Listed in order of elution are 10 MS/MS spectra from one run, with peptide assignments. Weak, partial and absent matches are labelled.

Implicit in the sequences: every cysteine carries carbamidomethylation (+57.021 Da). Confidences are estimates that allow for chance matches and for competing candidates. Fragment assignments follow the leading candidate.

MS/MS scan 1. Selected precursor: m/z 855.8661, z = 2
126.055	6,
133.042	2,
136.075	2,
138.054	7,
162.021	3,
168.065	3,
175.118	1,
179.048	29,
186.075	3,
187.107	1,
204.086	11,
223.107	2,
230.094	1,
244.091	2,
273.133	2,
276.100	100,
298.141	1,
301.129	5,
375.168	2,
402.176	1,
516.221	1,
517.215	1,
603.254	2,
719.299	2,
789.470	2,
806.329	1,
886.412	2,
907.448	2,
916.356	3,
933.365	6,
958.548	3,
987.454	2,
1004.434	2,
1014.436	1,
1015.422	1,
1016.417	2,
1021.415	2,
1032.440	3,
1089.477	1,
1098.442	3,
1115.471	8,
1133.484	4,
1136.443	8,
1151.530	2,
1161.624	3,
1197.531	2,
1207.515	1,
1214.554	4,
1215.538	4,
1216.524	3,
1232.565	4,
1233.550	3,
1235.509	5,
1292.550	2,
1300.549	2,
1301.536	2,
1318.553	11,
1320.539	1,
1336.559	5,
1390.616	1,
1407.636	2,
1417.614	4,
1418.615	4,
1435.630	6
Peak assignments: none
ID: no peptide assigned
Neutral mass: 1709.718 Da

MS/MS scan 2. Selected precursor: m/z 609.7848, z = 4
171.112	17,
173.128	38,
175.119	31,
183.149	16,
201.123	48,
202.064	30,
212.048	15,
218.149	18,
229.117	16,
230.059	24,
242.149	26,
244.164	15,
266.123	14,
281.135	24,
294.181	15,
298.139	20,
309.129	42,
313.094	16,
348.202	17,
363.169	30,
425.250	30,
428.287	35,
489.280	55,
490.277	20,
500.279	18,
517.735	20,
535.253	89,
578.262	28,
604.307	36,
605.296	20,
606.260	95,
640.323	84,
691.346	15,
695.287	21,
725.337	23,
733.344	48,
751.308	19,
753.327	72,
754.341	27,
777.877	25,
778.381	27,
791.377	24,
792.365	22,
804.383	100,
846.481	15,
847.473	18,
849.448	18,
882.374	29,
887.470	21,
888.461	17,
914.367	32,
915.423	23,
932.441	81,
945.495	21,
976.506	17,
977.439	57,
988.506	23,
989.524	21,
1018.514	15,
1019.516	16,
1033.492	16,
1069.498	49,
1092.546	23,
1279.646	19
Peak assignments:
y1: 175.119
y4: 489.280
y5: 604.307
y6: 733.344
y7: 804.383
y8: 932.441
y9: 1069.498
y9++: 535.253
y11: 1279.646
y11++: 640.323
y14++: 777.877
b4: 309.129
b7: 606.260
b8: 753.327
b9: 882.374
y8-NH3: 915.423
a4: 281.135
a8: 725.337
int(HQ): 266.123
int(PEA): 298.139
int(PLH): 348.202
y14++ iso1: 778.381
ID: GGGHPEAFESSTPLHQAEDSQVR
Assignment confidence: 0.99
Neutral mass: 2435.110 Da

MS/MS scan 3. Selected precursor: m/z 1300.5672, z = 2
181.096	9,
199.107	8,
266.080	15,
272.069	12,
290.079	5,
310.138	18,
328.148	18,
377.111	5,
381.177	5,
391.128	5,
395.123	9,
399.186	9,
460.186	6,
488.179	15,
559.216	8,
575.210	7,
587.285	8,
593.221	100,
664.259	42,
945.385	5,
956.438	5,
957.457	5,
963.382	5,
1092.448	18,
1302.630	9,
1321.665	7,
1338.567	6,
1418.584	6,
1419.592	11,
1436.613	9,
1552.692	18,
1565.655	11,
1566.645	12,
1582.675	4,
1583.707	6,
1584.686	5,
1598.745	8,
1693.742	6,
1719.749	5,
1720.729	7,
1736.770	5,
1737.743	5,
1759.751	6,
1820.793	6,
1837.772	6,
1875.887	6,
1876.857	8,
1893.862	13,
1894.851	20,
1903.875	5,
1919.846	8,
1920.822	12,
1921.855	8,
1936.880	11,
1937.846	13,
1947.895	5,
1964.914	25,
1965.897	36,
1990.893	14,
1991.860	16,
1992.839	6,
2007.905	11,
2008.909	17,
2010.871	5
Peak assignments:
y2: 266.080
y3: 395.123
y5: 593.221
y6: 664.259
b8: 963.382
b9: 1092.448
b13: 1436.613
b14: 1565.655
b15: 1736.770
b16: 1837.772
b17: 1936.880
b18: 2007.905
y3-H2O: 377.111
y5-H2O: 575.210
b8-H2O: 945.385
b13-H2O: 1418.584
b13-NH3: 1419.592
b15-NH3: 1719.749
b16-NH3: 1820.793
b17-NH3: 1919.846
b18-NH3: 1990.893
a3: 310.138
int(PT-H2O): 181.096
int(PT): 199.107
int(EC-H2O): 272.069
int(EC): 290.079
int(PTE): 328.148
int(TEC): 391.128
int(APTE): 399.186
int(PTEC): 488.179
b18 iso1: 2008.909
ID: SYSCQVTHEGSTVEK[Carbamyl]TVAPTECS
Assignment confidence: 0.40
Alternatives: other [0.60]
Neutral mass: 2599.120 Da

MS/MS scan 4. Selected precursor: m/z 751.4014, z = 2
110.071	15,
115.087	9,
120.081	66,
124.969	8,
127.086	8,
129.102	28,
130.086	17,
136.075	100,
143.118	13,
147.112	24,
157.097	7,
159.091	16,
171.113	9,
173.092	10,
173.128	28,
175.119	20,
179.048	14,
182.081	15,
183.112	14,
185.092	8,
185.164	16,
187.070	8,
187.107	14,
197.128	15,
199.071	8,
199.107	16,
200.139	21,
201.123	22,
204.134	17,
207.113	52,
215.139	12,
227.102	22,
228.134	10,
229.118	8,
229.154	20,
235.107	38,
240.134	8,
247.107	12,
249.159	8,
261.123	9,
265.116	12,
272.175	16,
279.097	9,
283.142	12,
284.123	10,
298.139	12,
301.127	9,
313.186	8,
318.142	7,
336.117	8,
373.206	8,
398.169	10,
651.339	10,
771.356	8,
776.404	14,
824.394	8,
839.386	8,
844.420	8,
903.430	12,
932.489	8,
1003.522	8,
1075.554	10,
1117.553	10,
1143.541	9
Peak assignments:
y1: 147.112
y2: 204.134
y8: 903.430
b2: 228.134
y1-H2O: 129.102
y1-NH3: 130.086
y2-NH3: 187.107
a2: 200.139
ID: QVRTIVEEVQDGK at M+1
Assignment confidence: 0.50
Alternatives: Q[Deamidated]VRTIVEEVQDGK [0.10]; other [0.40]
Neutral mass: 1500.788 Da (M+1 peak)

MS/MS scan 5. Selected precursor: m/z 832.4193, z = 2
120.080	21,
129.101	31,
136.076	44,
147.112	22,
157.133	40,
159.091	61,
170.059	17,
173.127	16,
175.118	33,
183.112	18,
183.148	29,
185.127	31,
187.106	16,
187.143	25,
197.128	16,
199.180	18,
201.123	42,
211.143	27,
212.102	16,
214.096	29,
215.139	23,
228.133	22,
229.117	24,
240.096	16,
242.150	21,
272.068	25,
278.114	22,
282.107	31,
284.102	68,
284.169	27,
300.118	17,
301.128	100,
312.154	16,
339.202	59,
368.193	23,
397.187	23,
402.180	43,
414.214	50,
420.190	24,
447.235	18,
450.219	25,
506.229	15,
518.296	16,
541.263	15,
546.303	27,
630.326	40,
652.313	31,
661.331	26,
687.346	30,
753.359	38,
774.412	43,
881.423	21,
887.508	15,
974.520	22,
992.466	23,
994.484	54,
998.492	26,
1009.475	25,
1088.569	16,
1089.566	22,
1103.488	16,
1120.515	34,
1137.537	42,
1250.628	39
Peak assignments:
y1: 147.112
y4: 450.219
y6: 652.313
y7: 753.359
y8: 881.423
y9: 1009.475
y10: 1137.537
y11: 1250.628
b2: 301.128
b3: 414.214
y1-H2O: 129.101
y10-NH3: 1120.515
b2-NH3: 284.102
b3-NH3: 397.187
W immonium: 159.091
ID: WNLLQQQTTTTS[Formyl]SK
Assignment confidence: 0.35
Alternatives: WNLLQQQTTTTSS[Formyl]K [0.35]; WNLLQQQTTTT[Formyl]SSK [0.20]; other [0.10]
Neutral mass: 1662.824 Da

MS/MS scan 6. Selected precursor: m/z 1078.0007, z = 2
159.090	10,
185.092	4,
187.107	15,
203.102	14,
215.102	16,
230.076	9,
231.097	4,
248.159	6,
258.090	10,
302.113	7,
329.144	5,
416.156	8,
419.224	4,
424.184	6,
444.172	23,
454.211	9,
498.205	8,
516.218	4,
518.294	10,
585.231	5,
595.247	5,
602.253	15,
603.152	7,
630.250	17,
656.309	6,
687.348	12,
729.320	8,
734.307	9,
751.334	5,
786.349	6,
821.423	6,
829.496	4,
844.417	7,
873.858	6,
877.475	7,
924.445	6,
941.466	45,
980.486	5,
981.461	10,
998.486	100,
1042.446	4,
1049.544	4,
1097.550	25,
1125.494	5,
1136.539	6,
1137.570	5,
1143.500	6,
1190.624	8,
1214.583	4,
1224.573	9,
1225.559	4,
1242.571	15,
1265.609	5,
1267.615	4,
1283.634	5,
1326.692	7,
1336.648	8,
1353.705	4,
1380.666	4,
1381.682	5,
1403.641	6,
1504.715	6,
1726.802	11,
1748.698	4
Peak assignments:
y2: 248.159
y5: 518.294
y8: 844.417
y9: 941.466
y10: 998.486
y11: 1097.550
y12: 1283.634
y16: 1726.802
b12++: 656.309
y9-NH3: 924.445
y10-H2O: 980.486
y10-NH3: 981.461
y12-H2O: 1265.609
y13-H2O: 1380.666
int(DV-CO): 187.107
int(DV): 215.102
int(ND): 230.076
int(DW): 302.113
int(DVN): 329.144
int(NDW): 416.156
int(PPND): 424.184
int(DVND): 444.172
int(PPNDNG): 595.247
W immonium: 159.090
ID: ENGKDVNDWVGPPNDNGVTK
Assignment confidence: 0.90
Neutral mass: 2153.987 Da

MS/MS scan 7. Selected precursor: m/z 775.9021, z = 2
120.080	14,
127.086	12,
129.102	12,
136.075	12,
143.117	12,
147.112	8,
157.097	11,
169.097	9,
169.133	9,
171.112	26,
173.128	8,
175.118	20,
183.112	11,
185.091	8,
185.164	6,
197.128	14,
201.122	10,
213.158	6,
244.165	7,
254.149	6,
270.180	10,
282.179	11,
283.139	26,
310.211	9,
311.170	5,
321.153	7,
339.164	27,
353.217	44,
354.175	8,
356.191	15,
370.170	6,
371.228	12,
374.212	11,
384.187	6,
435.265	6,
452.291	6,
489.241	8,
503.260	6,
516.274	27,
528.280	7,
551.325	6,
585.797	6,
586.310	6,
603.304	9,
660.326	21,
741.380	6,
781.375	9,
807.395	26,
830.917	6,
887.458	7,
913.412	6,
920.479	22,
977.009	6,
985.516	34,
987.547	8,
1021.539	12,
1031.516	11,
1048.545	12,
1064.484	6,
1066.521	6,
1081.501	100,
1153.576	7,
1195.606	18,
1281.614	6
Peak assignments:
y1: 147.112
y5: 516.274
y6: 603.304
y7: 660.326
y8: 807.395
y9: 920.479
y10: 1048.545
y11: 1195.606
b2: 185.091
b3: 356.191
b4: 503.260
y1-H2O: 129.102
y10-NH3: 1031.516
b3-NH3: 339.164
a2: 157.097
int(PSGQ): 370.170
F immonium: 120.080
ID: SPK[Carbamyl]FQLFGSPSGQK
Assignment confidence: 0.90
Neutral mass: 1549.790 Da

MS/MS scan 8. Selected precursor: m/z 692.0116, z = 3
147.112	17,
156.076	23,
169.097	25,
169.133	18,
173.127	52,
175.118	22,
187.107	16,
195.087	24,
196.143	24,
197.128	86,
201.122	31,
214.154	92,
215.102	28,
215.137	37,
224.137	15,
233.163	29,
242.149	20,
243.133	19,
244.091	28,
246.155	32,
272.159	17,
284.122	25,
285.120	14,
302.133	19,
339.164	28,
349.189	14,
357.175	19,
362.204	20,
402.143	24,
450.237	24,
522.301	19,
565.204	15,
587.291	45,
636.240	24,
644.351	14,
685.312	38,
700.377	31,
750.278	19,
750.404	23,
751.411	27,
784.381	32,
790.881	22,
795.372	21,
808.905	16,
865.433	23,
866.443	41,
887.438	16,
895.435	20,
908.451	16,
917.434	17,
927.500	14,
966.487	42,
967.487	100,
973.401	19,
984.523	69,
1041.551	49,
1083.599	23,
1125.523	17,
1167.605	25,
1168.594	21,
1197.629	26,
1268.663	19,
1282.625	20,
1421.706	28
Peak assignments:
y1: 147.112
y3: 349.189
y4: 450.237
y5: 587.291
y6: 700.377
y8: 927.500
y9: 984.523
y10: 1083.599
y11: 1197.629
y12: 1268.663
b2: 242.149
y9-NH3: 967.487
b2-H2O: 224.137
b9-H2O: 973.401
a2: 214.154
int(PSGC): 402.143
int(PSGCY): 565.204
int(PSGCYA): 636.240
ID: QLPSGCYANVGNLLHTAMK
Assignment confidence: 0.99
Neutral mass: 2073.013 Da

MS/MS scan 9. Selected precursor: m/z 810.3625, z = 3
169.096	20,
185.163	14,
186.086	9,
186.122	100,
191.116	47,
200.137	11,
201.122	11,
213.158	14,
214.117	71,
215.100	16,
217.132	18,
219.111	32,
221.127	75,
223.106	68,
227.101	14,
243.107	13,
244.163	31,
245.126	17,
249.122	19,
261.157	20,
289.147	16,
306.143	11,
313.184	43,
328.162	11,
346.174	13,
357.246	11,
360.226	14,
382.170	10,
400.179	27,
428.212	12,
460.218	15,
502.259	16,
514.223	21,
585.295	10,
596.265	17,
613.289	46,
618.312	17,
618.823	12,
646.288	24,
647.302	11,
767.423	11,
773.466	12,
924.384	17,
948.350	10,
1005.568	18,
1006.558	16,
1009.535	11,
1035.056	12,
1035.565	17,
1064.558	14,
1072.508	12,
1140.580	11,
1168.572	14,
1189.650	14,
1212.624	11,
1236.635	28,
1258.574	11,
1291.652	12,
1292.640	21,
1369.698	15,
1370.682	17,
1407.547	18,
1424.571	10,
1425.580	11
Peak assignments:
y2: 223.106
b2: 214.117
b3: 313.184
b4: 428.212
b6: 613.289
b11: 1258.574
b6-NH3: 596.265
a2: 186.122
a6: 585.295
int(PFT-H2O): 328.162
int(PFT): 346.174
int(VDGQ): 400.179
int(PFTN): 460.218
int(PFTNW): 646.288
ID: NVVDGQPFTNWYDNGSNQVAFG
Assignment confidence: 0.90
Neutral mass: 2428.066 Da

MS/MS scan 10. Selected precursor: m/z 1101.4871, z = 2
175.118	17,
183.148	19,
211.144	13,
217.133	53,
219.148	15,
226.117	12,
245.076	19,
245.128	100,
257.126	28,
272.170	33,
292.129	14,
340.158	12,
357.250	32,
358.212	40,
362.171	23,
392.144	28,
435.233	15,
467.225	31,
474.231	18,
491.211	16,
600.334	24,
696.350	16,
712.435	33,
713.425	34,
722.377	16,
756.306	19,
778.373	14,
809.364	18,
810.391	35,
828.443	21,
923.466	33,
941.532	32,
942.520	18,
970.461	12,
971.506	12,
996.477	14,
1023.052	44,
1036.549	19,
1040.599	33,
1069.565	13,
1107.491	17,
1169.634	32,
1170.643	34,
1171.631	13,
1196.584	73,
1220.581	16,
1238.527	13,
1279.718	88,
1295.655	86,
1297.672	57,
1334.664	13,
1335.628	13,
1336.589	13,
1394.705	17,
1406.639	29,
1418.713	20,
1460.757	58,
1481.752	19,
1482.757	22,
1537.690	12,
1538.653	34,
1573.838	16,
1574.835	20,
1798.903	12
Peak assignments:
y6: 756.306
y9: 1107.491
y10: 1220.581
y11: 1335.628
y12: 1406.639
y13: 1537.690
ID: TTFDEAMADLHTLSEDSYK[Formyl]
Assignment confidence: 0.40
Alternatives: other [0.60]
Neutral mass: 2200.960 Da

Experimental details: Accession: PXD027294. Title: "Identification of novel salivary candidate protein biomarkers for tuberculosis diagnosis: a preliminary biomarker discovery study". The sample was taken from Homo sapiens. The sample: material: saliva. The protease here was trypsin. Instrument: Q Exactive, HCD.